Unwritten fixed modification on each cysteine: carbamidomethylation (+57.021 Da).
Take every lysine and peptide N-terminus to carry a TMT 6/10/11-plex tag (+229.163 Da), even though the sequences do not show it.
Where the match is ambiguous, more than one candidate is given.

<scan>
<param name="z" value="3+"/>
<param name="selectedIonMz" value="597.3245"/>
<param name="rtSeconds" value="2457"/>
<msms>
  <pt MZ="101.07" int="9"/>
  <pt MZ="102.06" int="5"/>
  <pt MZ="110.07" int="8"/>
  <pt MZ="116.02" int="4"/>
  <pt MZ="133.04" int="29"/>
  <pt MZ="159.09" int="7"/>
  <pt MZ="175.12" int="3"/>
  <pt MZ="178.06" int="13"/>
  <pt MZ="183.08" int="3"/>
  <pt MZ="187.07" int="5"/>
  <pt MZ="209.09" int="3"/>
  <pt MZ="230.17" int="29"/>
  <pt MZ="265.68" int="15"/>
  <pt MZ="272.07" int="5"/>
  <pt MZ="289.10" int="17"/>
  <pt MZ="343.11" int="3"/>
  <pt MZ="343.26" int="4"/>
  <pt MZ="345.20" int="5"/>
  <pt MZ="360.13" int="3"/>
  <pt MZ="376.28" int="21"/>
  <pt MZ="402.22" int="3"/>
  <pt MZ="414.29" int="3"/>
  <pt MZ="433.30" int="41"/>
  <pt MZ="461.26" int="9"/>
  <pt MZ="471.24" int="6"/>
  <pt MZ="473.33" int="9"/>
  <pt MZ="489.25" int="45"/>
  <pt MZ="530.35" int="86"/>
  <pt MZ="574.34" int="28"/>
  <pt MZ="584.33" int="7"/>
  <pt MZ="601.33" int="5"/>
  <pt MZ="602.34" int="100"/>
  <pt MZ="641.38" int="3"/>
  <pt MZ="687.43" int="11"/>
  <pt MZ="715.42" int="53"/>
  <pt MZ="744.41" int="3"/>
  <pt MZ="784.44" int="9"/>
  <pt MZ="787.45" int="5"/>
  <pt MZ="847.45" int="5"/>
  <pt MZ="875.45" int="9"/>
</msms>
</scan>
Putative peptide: DGSLICQAGEPGK
Assignment confidence: 99%
PTMs: only the fixed ones
Molecular formula: C70[13C]8H130N18[15N]2O25S
Theoretical neutral mass: 1788.9446 Da
Error: +4.0 ppm
Share of listed intensity explained: 87%
Backbone bonds with an ion: 10 of 12
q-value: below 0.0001
Protein: Myomesin 2 (Myom2, Q14BI5)
Species: Mus musculus
Precursor neutral mass: 1788.952 Da
Order not fixed by the main ion series: A8-E10
Annotation: imm(Q) at 101.07; imm(E) at 102.06; imm(C(cam)) at 133.04; internal-GE at 187.07; cleaved tag at 230.17; y3(2+) at 265.68; internal-CQ at 289.10; b1 at 345.20; internal-CQA at 360.13; y1 at 376.28; b2 at 402.22; y2 at 433.30; a3 at 461.26; b3-H2O at 471.24; b3 at 489.25; y3 at 530.35; a4 at 574.34; b4-H2O at 584.33; b4 at 602.34; y4-H2O at 641.38; a5 at 687.43; b5 at 715.42; y6 at 787.45; a6 at 847.45; b6 at 875.45

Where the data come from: The sample was obtained from Mus musculus. Sample conditions: material: skeletal muscle. The digesting enzyme was trypsin. The peptides were measured on Q Exactive HF.